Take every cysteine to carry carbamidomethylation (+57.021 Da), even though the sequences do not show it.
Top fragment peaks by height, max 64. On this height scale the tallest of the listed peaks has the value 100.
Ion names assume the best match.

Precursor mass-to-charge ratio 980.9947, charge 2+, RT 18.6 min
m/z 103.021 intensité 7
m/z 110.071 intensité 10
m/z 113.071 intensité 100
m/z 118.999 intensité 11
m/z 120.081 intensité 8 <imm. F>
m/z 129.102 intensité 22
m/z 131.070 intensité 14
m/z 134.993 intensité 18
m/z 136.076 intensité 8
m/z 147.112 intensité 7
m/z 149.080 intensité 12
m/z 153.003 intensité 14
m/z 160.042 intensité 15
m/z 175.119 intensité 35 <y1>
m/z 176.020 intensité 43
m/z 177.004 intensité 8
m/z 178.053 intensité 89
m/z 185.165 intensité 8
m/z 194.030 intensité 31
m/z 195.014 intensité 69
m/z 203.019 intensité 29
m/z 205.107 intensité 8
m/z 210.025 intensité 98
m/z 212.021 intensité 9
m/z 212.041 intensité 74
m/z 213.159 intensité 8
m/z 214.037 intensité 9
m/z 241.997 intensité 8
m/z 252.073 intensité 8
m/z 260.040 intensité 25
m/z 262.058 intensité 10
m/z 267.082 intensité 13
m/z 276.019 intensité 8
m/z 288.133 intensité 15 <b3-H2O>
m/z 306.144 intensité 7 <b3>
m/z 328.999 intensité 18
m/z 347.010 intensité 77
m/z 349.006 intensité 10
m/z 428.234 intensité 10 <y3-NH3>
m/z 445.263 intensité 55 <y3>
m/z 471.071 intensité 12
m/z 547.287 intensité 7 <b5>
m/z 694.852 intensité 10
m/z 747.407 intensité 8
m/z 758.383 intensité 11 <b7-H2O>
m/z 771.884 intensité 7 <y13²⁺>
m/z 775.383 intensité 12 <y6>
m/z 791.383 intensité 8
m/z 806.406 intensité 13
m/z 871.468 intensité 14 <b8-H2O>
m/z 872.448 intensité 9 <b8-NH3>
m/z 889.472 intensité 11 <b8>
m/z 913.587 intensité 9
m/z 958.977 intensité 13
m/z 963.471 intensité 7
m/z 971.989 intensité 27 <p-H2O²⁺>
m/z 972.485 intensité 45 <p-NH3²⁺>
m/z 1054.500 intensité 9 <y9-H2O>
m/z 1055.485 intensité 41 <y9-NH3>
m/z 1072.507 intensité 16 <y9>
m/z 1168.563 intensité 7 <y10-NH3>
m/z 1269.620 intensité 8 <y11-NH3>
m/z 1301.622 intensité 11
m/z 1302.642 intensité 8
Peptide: FSALQQTLPAENTDNRR [highly likely, 90%]
PTMs: none | Monoisotopic mass: 1959.9763 Da | Share of listed intensity explained: 26% | Bond coverage: 7 of 16 | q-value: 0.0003 | Observed mass: 1959.975 Da

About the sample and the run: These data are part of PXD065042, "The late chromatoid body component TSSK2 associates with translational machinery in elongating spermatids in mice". In terms of species, the sample is from Mus musculus. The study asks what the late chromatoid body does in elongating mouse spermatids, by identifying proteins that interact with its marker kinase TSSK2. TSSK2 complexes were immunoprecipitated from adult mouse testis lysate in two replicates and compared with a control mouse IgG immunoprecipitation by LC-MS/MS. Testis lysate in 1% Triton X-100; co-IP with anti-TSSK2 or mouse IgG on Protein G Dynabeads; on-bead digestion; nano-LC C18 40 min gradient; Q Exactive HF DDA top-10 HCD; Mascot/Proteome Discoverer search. Conditions of this sample: strain: C57BL/6; material: testis lysate; treatment: anti-TSSK2 immunoprecipitation; extract: co-immunoprecipitation on Protein G beads. Proteins were subjected to digestion with trypsin. Instrument: Q Exactive HF; fragmentation: HCD.